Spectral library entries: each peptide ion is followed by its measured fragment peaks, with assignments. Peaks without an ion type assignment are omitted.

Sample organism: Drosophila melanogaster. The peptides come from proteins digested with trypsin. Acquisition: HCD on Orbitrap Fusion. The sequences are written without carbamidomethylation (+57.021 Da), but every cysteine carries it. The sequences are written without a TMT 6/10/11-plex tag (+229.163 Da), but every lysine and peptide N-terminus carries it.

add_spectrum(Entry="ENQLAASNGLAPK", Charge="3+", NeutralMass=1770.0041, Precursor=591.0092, peaks=[(143.081, 2, "int. AA"), (143.118, 3, "int. GL-CO"), (159.076, 2, "int. AS"), (171.113, 2, "int. GL"), (172.071, 7, "int. NG"), (202.082, 5, "int. SN"), (230.170, 21, "tag ion"), (237.167, 21, "y2++"), (241.093, 2, "int. SNG-H2O"), (259.103, 10, "int. SNG"), (285.155, 2, "int. NGL"), (330.140, 5, "int. ASNG"), (331.217, 2, "a1+"), (359.212, 5, "b1+"), (376.275, 37, "y1+"), (473.255, 9, "b2+"), (473.328, 100, "y2+"), (526.355, 2, "y3-H2O+"), (544.365, 27, "y3+"), (573.319, 9, "a3+"), (601.314, 62, "b3+"), (657.449, 3, "y4+"), (686.403, 9, "a4+"), (697.370, 2, "b4-NH3+"), (714.398, 39, "b4+"), (714.469, 5, "y5+"), (757.439, 4, "a5+"), (768.408, 2, "b5-NH3+"), (785.435, 41, "b5+"), (828.478, 2, "a6+"), (856.472, 21, "b6+"), (925.493, 4, "b7-H2O+"), (943.504, 6, "b7+"), (1057.546, 4, "b8+"), (1096.557, 2, "b9-H2O+"), (1114.568, 11, "b9+")])
Match confidence: secure

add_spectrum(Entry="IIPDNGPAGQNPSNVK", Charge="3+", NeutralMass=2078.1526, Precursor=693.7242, peaks=[(226.118, 12, "int. GPA"), (230.170, 100, "tag ion"), (299.134, 9, "int. NPS"), (315.259, 9, "a1+"), (343.254, 28, "b1+"), (354.177, 8, "int. PAGQ"), (376.275, 53, "y1+"), (456.338, 68, "b2+"), (475.344, 23, "y2+"), (589.386, 28, "y3+"), (659.391, 9, "y4-NH3+"), (668.416, 14, "b4+"), (676.420, 23, "y4+"), (773.472, 59, "y5+"), (782.460, 12, "b5+"), (839.482, 55, "b6+"), (887.518, 10, "y6+")])
Match confidence: secure

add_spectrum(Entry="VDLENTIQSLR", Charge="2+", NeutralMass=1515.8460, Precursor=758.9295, peaks=[(112.087, 7, "imm. R-NH3"), (158.092, 16, "y1-NH3+"), (173.128, 11, "int. SL-CO"), (175.119, 72, "y1+"), (198.087, 11, "int. NT-H2O"), (201.123, 11, "int. SL"), (216.098, 11, "int. NT"), (230.170, 100, "tag ion"), (271.176, 9, "y2-NH3+"), (288.203, 8, "y2+"), (301.243, 33, "a1+"), (311.171, 7, "int. NTI-H2O"), (329.182, 6, "int. NTI"), (329.238, 28, "b1+"), (358.208, 9, "y3-NH3+"), (375.235, 9, "y3+"), (444.265, 78, "b2+"), (485.277, 6, "y4-H2O+"), (486.267, 9, "y4-NH3+"), (503.293, 9, "y4+"), (529.355, 6, "a3+"), (557.349, 24, "b3+"), (616.377, 10, "y5+"), (658.396, 8, "a4+"), (686.391, 46, "b4+"), (717.424, 9, "y6+"), (749.923, 14, "prec-H2O++"), (750.415, 10, "prec-NH3++"), (800.434, 43, "b5+"), (814.441, 10, "y7-NH3+"), (831.467, 34, "y7+"), (873.487, 16, "a6+"), (883.472, 22, "b6-H2O+"), (901.482, 59, "b6+"), (960.510, 20, "y8+"), (986.573, 6, "a7+"), (996.556, 9, "b7-H2O+"), (1014.566, 22, "b7+"), (1073.593, 89, "y9+"), (1142.624, 14, "b8+"), (1171.595, 8, "y10-NH3+"), (1188.620, 64, "y10+"), (1211.646, 8, "b9-H2O+"), (1229.656, 7, "b9+")])
Match confidence: secure